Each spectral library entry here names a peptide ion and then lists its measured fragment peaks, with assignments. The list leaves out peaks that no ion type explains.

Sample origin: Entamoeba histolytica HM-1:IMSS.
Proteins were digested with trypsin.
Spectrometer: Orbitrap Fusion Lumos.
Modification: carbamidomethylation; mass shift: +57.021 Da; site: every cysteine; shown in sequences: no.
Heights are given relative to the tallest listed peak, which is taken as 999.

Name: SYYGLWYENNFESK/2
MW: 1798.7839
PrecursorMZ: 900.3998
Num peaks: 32
159.092 287 immonium W
221.092 155 YG internal
223.108 999 a(2)
229.093 53 NN internal
234.145 194 y(2)
251.103 444 b(2)
334.175 79 YGL internal
345.177 67 y(3)-H2O
363.188 93 y(3)
384.155 53 YYG internal
396.155 108 b(3)-H2O
414.168 114 b(3)
443.193 54 a(4)
453.178 127 b(4)-H2O
471.187 204 b(4)
510.255 152 y(4)
556.278 133 a(5)
566.261 50 b(5)-H2O
584.273 77 b(5)
624.299 119 y(5)
738.340 294 y(6)
770.357 62 b(6)
849.370 55 y(7)-H2O
850.362 49 y(7)-NH3
867.383 311 y(7)
1013.425 88 y(8)-NH3
1030.446 664 y(8)
1199.505 93 y(9)-NH3
1216.526 610 y(9)
1329.610 98 y(10)
1386.629 241 y(11)
1549.694 79 y(12)
Certainty: 0.99